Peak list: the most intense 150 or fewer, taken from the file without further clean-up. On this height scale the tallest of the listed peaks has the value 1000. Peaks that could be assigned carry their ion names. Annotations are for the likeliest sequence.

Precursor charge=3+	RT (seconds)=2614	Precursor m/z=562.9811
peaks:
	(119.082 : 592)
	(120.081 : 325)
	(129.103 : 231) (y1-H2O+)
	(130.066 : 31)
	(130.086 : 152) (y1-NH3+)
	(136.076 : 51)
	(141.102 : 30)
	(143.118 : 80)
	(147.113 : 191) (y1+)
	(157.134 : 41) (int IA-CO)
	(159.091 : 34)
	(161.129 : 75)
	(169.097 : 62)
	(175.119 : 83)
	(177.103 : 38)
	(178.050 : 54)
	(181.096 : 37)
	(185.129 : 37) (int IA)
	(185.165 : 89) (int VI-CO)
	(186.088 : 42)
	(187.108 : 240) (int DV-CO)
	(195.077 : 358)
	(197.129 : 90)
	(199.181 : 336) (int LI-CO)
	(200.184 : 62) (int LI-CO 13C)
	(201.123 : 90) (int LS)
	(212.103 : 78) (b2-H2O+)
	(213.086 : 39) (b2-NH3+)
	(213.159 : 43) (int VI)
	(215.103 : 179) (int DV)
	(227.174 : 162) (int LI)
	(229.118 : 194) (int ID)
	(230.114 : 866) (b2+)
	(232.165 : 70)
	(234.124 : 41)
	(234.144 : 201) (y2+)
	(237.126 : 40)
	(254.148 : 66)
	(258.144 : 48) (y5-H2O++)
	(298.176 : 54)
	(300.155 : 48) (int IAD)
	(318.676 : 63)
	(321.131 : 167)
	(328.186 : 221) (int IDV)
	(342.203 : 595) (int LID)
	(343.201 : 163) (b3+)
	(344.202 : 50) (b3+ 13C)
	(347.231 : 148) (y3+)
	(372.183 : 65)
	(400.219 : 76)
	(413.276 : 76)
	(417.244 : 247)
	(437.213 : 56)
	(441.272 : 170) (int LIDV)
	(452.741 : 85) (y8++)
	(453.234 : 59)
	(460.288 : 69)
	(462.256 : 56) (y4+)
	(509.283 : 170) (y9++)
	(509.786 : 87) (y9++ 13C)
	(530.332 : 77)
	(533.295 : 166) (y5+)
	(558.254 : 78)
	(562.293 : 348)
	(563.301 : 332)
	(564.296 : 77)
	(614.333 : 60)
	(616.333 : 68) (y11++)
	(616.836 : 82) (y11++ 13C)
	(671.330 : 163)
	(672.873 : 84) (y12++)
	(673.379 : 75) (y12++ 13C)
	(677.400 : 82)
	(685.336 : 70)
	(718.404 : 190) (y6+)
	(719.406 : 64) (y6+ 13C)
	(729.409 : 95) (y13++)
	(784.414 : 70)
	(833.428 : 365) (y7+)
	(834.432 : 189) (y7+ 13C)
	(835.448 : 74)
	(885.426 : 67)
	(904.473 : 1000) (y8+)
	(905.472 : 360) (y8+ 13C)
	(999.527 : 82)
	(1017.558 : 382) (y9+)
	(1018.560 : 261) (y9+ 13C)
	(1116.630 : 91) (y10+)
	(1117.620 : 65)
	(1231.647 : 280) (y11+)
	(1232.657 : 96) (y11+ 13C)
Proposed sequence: TQLIDVIADK(+57.02)ADLSK
Posterior probability: 0.70
Not ruled out: none of these [0.30]
Measured neutral mass: 1685.921 Da

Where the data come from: The proteins had been digested by trypsin. Tandem mass spectra were obtained on Q Exactive HF by means of HCD fragmentation.